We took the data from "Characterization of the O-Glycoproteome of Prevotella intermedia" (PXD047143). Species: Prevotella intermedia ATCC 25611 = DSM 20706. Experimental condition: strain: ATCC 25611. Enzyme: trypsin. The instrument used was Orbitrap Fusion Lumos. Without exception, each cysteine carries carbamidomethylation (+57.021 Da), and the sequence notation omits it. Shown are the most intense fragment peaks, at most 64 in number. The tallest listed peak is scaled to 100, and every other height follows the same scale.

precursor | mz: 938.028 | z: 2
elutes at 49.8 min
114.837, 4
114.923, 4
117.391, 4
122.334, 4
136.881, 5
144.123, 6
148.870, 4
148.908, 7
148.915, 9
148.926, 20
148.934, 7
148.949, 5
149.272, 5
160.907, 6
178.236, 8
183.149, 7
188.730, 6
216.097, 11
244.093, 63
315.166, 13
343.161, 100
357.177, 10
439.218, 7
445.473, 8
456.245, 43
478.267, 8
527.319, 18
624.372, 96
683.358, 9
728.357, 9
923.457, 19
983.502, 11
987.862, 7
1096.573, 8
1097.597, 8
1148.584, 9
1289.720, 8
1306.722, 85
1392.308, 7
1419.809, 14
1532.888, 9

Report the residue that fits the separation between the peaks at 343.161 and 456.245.
Observed difference: 113.084. Matching residue: leucine or isoleucine (L/I). Residue mass: 113.084.

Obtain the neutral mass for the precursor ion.
Result 1874.041 Da; calc: (m/z − 1.00728) × 2.

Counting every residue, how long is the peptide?
Peptide length = 17 residues.

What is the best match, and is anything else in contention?
1. NEVLLPIIEETPPPSVK: near certain

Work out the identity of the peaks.
b3 at 343.16, y6 at 624.37, y12 at 1306.72, b2 at 244.09, b4 at 456.25, y5 at 527.32, y13 at 1419.81, a3 at 315.17, a2 at 216.10, y9 at 983.50, y14 at 1532.89, internal-PIIEET at 683.36, internal-PPPSV at 478.27, b4-NH3 at 439.22

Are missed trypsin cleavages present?
No missed cleavages.